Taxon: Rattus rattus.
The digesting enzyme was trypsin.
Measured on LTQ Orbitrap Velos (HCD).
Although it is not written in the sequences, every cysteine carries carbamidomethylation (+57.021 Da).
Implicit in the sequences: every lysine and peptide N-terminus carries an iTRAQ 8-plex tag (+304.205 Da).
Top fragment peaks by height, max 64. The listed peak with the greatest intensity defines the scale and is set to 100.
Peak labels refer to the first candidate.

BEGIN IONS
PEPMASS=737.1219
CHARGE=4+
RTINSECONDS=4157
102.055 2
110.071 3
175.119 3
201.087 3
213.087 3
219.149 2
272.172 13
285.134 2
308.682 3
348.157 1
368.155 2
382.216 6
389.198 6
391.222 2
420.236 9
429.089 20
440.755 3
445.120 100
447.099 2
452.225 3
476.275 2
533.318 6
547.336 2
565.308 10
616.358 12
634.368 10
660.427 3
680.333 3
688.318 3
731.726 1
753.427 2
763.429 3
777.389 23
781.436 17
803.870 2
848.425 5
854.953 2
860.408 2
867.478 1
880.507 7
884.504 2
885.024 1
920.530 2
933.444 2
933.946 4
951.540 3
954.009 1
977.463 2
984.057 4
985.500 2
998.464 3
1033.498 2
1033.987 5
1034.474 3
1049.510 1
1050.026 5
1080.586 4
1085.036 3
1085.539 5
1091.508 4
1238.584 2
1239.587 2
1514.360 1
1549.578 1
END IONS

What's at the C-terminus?
The residue is arginine (R).

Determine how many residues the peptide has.
Its length is 22 residues.

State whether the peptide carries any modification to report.
No, nothing to report.

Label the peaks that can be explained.
102.055 -> E immonium, 110.071 -> H immonium, 175.119 -> y1, 348.157 -> AEF internal, 368.155 -> TEH internal, 389.198 -> y6^2, 420.236 -> b1, 452.225 -> y3, 533.318 -> b2, 565.308 -> y4, 616.358 -> b3-H2O, 634.368 -> b3, 680.333 -> y5, 688.318 -> y11^2, 763.429 -> b4-H2O, 777.389 -> y6, 781.436 -> b4, 848.425 -> y7, 880.507 -> b5, 933.444 -> y15^2, 951.540 -> b6, 977.463 -> y8, 1033.498 -> y17^2, 1049.510 -> b15^2, 1080.586 -> b7, 1085.036 -> b16^2, 1085.539 -> b16^2 isotope, 1091.508 -> y9, 1238.584 -> y10, 1239.587 -> y10 isotope

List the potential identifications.
DITFVAEFLTEHFNEAPDLYNR (high)